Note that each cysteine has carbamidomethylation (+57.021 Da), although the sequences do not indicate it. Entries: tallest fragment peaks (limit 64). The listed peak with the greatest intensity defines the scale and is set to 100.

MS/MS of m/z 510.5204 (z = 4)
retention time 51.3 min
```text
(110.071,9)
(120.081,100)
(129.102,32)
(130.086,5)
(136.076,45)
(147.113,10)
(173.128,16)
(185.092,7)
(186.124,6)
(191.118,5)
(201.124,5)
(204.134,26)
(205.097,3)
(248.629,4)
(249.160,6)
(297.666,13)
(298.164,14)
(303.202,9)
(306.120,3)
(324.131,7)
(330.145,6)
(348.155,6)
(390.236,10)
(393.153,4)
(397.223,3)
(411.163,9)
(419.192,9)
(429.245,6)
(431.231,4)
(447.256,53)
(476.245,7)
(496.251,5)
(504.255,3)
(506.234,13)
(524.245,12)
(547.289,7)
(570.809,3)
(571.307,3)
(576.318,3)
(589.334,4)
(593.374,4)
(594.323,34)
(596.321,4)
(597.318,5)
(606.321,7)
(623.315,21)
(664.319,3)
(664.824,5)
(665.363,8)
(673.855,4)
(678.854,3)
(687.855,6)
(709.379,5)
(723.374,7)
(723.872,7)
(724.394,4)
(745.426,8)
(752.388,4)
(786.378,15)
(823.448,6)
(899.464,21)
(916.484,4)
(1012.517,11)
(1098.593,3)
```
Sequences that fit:
1. GEHSIVYLKPSYAFGSVGK: 99%
Chemical formula: C95H143N23O27
Monoisotopic mass: 2038.0524 Da
Explained intensity: 84%
Bonds covered: 15 of 18
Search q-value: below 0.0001
Organism: Mus musculus
Peaks accounted for:
```text
(110.071,9) <Imm-H>
(120.081,100) <Imm-F>
(129.102,32) <y1-H2O>
(130.086,5) <y1-NH3>
(136.076,45) <Imm-Y>
(147.113,10) <y1>
(173.128,16) <int(SI-CO)>
(185.092,7) <int(PS)>
(186.124,6) <y2-H2O>
(191.118,5) <?>
(201.124,5) <int(SI)>
(204.134,26) <y2>
(205.097,3) <int(FG)>
(248.629,4) <?>
(249.160,6) <?>
(297.666,13) <y6²⁺>
(298.164,14) <?>
(303.202,9) <y3>
(306.120,3) <b3-H2O>
(324.131,7) <b3>
(330.145,6) <int(PSY-H2O)>
(348.155,6) <int(PSY)>
(390.236,10) <y4>
(393.153,4) <b4-H2O>
(397.223,3) <?>
(411.163,9) <b4>
(419.192,9) <int(PSYA)>
(429.245,6) <y5-H2O>
(431.231,4) <?>
(447.256,53) <y5>
(476.245,7) <?>
(496.251,5) <a5>
(504.255,3) <?>
(506.234,13) <b5-H2O>
(524.245,12) <b5>
(547.289,7) <?>
(570.809,3) <y11²⁺>
(571.307,3) <y11²⁺ 13C>
(576.318,3) <y6-H2O>
(589.334,4) <?>
(593.374,4) <?>
(594.323,34) <y6>
(596.321,4) <?>
(597.318,5) <b11-H2O²⁺>
(606.321,7) <b11²⁺>
(623.315,21) <b6>
(664.319,3) <?>
(664.824,5) <?>
(665.363,8) <y7>
(673.855,4) <?>
(678.854,3) <b12-H2O²⁺>
(687.855,6) <b12²⁺>
(709.379,5) <?>
(723.374,7) <b13²⁺>
(723.872,7) <b13²⁺ 13C>
(724.394,4) <?>
(745.426,8) <?>
(752.388,4) <?>
(786.378,15) <b7>
(823.448,6) <?>
(899.464,21) <b8>
(916.484,4) <?>
(1012.517,11) <y10>
(1098.593,3) <?>
```

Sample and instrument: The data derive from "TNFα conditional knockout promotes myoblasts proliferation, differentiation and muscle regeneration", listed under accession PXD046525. Organism: Mus musculus. The protease used was trypsin. For these measurements the instrument was Orbitrap Exploris 480 and fragmentation was done by HCD.